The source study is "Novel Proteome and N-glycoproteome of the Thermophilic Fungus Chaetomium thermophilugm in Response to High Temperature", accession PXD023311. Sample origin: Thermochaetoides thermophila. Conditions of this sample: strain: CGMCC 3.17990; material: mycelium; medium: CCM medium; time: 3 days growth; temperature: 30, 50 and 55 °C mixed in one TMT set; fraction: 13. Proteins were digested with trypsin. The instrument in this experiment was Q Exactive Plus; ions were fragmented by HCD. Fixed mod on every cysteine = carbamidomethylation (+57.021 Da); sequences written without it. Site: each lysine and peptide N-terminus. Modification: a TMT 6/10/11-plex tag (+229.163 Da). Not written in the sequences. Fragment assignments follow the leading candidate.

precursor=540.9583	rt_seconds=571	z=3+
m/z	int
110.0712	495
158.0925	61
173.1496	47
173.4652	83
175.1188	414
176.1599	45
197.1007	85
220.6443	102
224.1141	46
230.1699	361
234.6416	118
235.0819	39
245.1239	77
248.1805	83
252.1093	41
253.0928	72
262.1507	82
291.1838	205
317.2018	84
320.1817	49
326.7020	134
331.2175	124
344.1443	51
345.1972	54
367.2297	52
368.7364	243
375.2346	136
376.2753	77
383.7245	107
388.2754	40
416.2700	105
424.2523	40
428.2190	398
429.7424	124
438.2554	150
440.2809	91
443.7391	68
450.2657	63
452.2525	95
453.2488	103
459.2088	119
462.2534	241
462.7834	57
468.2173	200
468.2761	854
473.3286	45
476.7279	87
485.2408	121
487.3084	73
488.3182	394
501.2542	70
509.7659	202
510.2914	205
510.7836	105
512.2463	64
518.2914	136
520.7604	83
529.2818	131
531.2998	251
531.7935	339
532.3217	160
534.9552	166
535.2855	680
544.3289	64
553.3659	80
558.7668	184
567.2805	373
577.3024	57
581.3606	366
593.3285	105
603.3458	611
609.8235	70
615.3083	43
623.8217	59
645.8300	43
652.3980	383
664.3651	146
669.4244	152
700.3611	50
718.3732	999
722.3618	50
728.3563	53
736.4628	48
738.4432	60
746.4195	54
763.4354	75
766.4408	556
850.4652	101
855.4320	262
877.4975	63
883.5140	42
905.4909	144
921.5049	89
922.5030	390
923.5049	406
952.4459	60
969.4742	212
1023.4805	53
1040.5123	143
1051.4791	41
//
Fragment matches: y1 = 175.1188; y2 = 262.1507; y3 = 375.2346; y4 = 488.3182; y5 = 603.3458; y6 = 718.3732; y7 = 855.4320; y7^2 = 428.2190; y8 = 969.4742; y8^2 = 485.2408; y9 = 1040.5123; y9^2 = 520.7604; y10^2 = 577.3024; y11^2 = 645.8300; b1 = 331.2175; b2 = 468.2761; b2^2 = 234.6416; b3 = 581.3606; b3^2 = 291.1838; b4 = 652.3980; b4^2 = 326.7020; b5 = 766.4408; b5^2 = 383.7245; b6^2 = 452.2525; b7^2 = 509.7659; b8^2 = 567.2805; b9^2 = 623.8217; y1-NH3 = 158.0925; y2-NH3 = 245.1239; y6-H2O = 700.3611; y8-NH3 = 952.4459; y8-NH3^2 = 476.7279; y9-NH3 = 1023.4805; y9-NH3^2 = 512.2463; b2-H2O = 450.2657; b6-NH3^2 = 443.7391; b7-NH3^2 = 501.2542; b8-NH3^2 = 558.7668; b9-NH3^2 = 615.3083; a2 = 440.2809; a3 = 553.3659; a5 = 738.4432; p-H2O^3 = 534.9552; p-NH3^3 = 535.2855; internal-NH-CO = 224.1141; internal-NH = 252.1093; internal-HD = 253.0928; internal-DDI = 344.1443; imm(H) = 110.0712; intact tag = 230.1699
Peptide call: THLANHDDIISR
Assignment confidence: near certain
Molecular formula: C66[13C]4H114N21[15N]O22 | Monoisotopic mass: 1619.8583 Da | Bonds covered: 11 of 11 | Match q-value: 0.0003 | Measured neutral mass: 1619.853 Da | Order taken from the database: none